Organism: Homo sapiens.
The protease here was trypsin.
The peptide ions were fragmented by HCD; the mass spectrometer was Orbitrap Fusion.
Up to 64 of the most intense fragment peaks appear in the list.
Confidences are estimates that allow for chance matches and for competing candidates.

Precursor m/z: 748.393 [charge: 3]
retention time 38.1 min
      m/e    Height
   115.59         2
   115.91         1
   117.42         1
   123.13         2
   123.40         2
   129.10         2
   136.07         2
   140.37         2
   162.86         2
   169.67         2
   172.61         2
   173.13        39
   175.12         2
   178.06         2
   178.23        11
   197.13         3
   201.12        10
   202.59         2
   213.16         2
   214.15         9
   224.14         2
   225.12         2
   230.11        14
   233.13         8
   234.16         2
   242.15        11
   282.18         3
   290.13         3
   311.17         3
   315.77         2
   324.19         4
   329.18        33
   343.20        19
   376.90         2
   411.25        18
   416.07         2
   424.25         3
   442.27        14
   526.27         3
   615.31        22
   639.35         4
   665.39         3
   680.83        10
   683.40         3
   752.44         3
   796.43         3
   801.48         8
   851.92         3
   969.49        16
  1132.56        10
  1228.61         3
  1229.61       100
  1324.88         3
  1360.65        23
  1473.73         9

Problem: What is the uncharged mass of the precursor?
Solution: By the relation M = (m/z − 1.00728) × 3, M is 2242.157 Da.

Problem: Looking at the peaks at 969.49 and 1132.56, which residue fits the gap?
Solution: The two peaks differ by 163.07; this matches tyrosine (Y), residue mass 163.06.

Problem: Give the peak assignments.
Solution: {"y1": 175.12, "y3": 411.25, "y4": 526.27, "y5": 639.35, "y6": 752.44, "y8": 969.49, "y9": 1132.56, "y10": 1229.61, "y10^2": 615.31, "y11": 1360.65, "y11^2": 680.83, "y12": 1473.73, "y14^2": 851.92, "b2": 201.12, "b3": 329.18, "b4": 442.27, "b3-18": 311.17, "b4-18": 424.25, "a2": 173.13, "internal LV": 213.16, "internal QL-28": 214.15, "internal TQ": 230.11, "internal QL": 242.15, "internal TQL": 343.20, "imm. Y": 136.07}

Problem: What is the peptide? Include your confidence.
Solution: TVQLVTQLMPYGC(+57.02)LLDHVR (99%)

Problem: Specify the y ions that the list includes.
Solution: y1, y3, y4, y5, y6, y8, y9, y10, y11, y12 and y14.

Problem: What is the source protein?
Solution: Receptor tyrosine-protein kinase erbB-2 (ERBB2, P04626), residues 793 to 811.

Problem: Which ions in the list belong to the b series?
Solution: b2, b3 and b4.